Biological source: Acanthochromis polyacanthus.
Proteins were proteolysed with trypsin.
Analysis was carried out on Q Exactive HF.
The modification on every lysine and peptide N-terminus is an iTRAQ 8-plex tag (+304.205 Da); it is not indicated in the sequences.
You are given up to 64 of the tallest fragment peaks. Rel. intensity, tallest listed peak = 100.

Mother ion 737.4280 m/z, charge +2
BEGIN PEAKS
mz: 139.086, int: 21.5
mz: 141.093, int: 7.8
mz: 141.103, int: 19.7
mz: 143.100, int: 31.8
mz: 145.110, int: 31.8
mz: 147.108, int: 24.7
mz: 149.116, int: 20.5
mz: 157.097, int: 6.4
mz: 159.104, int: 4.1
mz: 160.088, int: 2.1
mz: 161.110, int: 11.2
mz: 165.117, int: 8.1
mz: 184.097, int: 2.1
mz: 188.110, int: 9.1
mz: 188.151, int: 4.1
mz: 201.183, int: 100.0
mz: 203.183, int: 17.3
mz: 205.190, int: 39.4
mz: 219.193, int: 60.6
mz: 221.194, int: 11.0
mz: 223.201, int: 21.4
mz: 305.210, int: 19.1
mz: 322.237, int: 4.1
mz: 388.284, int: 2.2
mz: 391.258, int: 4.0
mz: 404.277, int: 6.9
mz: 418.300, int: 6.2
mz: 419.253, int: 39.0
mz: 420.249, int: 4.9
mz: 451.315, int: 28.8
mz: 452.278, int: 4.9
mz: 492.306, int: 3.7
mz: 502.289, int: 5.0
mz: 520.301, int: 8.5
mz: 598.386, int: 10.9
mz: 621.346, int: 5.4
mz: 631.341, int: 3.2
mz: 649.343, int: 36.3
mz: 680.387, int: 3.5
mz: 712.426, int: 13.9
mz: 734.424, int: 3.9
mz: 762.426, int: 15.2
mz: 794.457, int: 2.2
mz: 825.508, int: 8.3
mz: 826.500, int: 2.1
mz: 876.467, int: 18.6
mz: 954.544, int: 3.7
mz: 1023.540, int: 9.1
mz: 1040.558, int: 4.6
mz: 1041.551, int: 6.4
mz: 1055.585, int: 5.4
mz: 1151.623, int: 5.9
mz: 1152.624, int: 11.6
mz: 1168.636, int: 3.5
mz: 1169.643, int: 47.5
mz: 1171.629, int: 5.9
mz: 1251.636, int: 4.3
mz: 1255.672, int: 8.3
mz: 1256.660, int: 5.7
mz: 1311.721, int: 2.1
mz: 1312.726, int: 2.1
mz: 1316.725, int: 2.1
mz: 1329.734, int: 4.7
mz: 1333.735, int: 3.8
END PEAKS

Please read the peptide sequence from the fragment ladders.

The precursor sits at m/z 737.4280 with charge 2+, so the neutral mass is 1472.841 Da.

y series, C-terminal end first, starting from the mass of water plus a proton (19.018):
y1 451.315: +432.297 = K(+304.21)
y2 598.386: +147.071 = F
y3 712.426: +114.040 = N
y4 825.508: +113.082 = L/I
y5 954.544: +129.036 = E
MH+ - last y ion: 519.30 = a gap that could be N + T, or Q + S, after taking off the terminal +304.21

Reading from the N-terminal end, the b series starts at a proton (1.007):
b1 419.253: +418.246 = N with the terminal +304.21
b2 520.301: +101.048 = T
b3 649.343: +129.042 = E
b4 762.426: +113.083 = L/I
b5 876.467: +114.041 = N
b6 1023.540: +147.073 = F
Step from the final b ion to the whole peptide (MH+ - H2O): 432.30 = K(+304.21)

Peptide: NTEINFK | calculated mass: 1472.845 Da. The ladders do not distinguish L from I.

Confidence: near certain, 99%
Marked peaks:
- tag ion, 305.210
- a(1), 391.258
- b(1), 419.253
- y(1), 451.315
- a(2), 492.306
- b(2)-H2O, 502.289
- b(2), 520.301
- y(2), 598.386
- a(3), 621.346
- b(3), 649.343
- y(3), 712.426
- b(4), 762.426
- y(4), 825.508
- b(5), 876.467
- y(5), 954.544
- b(6), 1023.540